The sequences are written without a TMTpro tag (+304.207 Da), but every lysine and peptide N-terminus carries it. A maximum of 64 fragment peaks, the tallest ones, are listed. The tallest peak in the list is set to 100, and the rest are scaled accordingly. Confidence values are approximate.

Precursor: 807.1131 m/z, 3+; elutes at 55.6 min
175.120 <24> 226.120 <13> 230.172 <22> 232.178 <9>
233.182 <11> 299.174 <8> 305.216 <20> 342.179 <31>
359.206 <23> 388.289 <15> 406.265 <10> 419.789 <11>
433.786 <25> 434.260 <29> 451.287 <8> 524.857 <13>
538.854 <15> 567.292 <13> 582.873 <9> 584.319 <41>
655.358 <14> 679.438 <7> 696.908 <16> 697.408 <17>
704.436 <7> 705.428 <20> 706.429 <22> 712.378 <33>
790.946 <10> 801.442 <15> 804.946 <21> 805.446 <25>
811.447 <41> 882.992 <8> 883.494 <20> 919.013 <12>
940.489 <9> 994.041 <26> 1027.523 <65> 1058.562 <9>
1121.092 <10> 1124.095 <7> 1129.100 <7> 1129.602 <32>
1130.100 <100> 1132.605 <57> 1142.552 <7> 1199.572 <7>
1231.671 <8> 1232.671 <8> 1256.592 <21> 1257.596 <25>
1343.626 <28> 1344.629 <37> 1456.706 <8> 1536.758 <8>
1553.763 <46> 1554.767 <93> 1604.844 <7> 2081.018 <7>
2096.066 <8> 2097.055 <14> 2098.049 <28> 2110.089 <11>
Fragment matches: 175.120 -> y1 +R | 359.206 -> y3 +PS | 584.319 -> y5 +PQ | 655.358 -> y6 +A | 712.378 -> y7 +G | 811.447 -> y8 +V | 940.489 -> y9 +E | 1027.523 -> y10 +S | 1142.552 -> y11 +D | 1199.572 -> y12 +G | 1256.592 -> y13 +G | 1343.626 -> y14 +S | 1456.706 -> y15 +L | 1553.763 -> y16 +P | 434.260 -> b1 +E | 433.786 -> b2 2+ +K | 538.854 -> b4 2+ +PL | 696.908 -> b8 2+ | 804.946 -> b10 2+ +SE | 882.992 -> b12 2+ +VG | 342.179 -> y3-NH3 | 567.292 -> y5-NH3 | 406.265 -> a1 | 801.442 -> prec-NH3 3+ | 226.120 -> int PQ | 305.216 -> cleaved tag | 697.408 -> b8 2+ isotope | 805.446 -> b10 2+ isotope | 1257.596 -> y13 isotope | 1344.629 -> y14 isotope
Likeliest peptide: EKPLSGGDSEVGAPQPSR (high)
Elemental formula: C91[13C]14H173N25[15N]4O35
From protein: Protein bassoon (Bsn, O88737)
Protein's organism: Mus musculus
Observed mass: 2418.317 Da

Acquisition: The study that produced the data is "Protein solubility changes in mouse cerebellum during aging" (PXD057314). Sample origin: Mus musculus. The proteins had been digested by trypsin. Which instrument and fragmentation? Orbitrap Exploris 480 and HCD.